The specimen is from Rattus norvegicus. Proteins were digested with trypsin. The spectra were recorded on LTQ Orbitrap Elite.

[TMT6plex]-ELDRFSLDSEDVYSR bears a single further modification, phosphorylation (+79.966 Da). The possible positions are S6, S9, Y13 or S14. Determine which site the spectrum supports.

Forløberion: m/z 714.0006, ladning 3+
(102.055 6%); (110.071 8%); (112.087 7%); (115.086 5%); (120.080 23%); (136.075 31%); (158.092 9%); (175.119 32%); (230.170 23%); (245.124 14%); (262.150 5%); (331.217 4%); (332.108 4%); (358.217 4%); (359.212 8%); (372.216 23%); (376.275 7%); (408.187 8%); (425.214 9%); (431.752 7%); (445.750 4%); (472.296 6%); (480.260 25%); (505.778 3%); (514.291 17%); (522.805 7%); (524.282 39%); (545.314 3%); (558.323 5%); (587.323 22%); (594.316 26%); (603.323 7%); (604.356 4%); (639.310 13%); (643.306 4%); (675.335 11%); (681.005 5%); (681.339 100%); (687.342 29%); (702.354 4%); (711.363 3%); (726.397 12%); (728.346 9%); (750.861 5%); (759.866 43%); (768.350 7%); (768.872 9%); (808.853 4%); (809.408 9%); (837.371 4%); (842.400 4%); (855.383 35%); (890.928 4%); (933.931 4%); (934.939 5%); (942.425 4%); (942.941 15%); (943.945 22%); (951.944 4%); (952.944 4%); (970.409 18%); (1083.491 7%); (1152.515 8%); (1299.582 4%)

A modification at S6 accounts for y7 at 855.383, y8 at 970.409 and y9 at 1083.491, whereas one at S9 does not. y4 at 524.282, y7 at 855.383 and y8 at 970.409 can be matched with the modification on S6, but not with it on Y13. Evidence: y4 at 524.282, y7 at 855.383 and y8 at 970.409. Fits S6. Does not fit S14. S6 is the modified position, so the peptide reads [TMT6plex]-ELDRFS[Phospho]LDSEDVYSR.

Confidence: very strong
Matched peaks:
| m/z | ion |
|---|---|
| 175.119 | y1 |
| 262.150 | y2 |
| 425.214 | y3 |
| 524.282 | y4 |
| 639.310 | y5 |
| 768.350 | y6 |
| 855.383 | y7 |
| 970.409 | y8 |
| 1083.491 | y9 |
| 359.212 | b1 |
| 472.296 | b2 |
| 587.323 | b3 |
| 372.216 | b4++ |
| 445.750 | b5++ |
| 643.306 | b8++ |
| 808.853 | b11++ |
| 158.092 | y1-NH3 |
| 245.124 | y2-NH3 |
| 408.187 | y3-NH3 |
| 837.371 | y7-H2O |
| 1152.515 | y10-H3PO4 |
| 1299.582 | y11-H3PO4 |
| 728.346 | y12-H3PO4++ |
| 842.400 | y14-H3PO4++ |
| 726.397 | b4-NH3 |
| 480.260 | b6-H3PO4++ |
| 594.316 | b8-H3PO4++ |
| 702.354 | b10-H3PO4++ |
| 759.866 | b11-H3PO4++ |
| 809.408 | b12-H3PO4++ |
| 890.928 | b13-H3PO4++ |
| 331.217 | a1 |
| 681.339 | prec-H3PO4+++ |
| 332.108 | DSE internal |
| 102.055 | imm(E) |
| 112.087 | imm(R-NH3) |
| 120.080 | imm(F) |
| 136.075 | imm(Y) |
| 230.170 | whole tag |